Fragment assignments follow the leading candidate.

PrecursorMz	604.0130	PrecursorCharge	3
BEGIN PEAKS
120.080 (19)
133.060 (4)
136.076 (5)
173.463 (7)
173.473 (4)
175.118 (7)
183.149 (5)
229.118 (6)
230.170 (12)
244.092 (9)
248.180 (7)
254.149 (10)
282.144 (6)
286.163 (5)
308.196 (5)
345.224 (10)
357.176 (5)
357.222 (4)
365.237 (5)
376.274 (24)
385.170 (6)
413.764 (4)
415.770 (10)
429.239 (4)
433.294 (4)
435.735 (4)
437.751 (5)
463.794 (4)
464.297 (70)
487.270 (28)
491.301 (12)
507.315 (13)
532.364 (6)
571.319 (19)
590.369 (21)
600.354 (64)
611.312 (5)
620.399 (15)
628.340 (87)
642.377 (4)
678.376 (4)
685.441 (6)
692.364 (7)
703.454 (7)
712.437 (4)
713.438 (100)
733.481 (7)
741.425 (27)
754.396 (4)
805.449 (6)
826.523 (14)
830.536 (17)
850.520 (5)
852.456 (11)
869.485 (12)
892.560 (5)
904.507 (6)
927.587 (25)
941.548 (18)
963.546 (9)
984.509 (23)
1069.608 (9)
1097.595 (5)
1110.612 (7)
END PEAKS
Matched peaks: 175.118 y1, 345.224 y3, 571.319 y5, 286.163 y5++, 628.340 y6, 741.425 y7, 869.485 y8, 984.509 y9, 1097.595 y10, 487.270 b3, 600.354 b4, 713.438 b5, 826.523 b6, 941.548 b7, 1069.608 b8, 611.312 y6-NH3, 852.456 y8-NH3, 685.441 a5, 229.118 int DL, 244.092 int DQ, 357.176 int IDQ, 230.170 intact tag
Call: (tmt)-AADLLIDQLGPEGLR
Estimated confidence: firm
Modified residues: a TMT 6/10/11-plex tag on the N-terminus
Elemental formula: C77[13C]4H137N20[15N]O25
Calculated monoisotopic mass: 1809.0199 Da
Share of listed intensity explained: 55%
Species: Chaetomium thermophilum
Order not fixed by the main ion series: A1-D3, P11-E12, G13-L14

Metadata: Origin (species): Thermochaetoides thermophila. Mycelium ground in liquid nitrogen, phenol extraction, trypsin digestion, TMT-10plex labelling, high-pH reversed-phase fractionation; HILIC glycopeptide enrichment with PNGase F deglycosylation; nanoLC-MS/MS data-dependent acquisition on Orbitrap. Recorded for this sample: strain: CGMCC 3.17990; material: mycelium; medium: CCM medium; time: 3 days growth; temperature: 30, 50 and 55 °C mixed in one TMT set; fraction: 16. The peptides result from digestion with trypsin. Instrument used: Q Exactive Plus. Fragmentation used: HCD.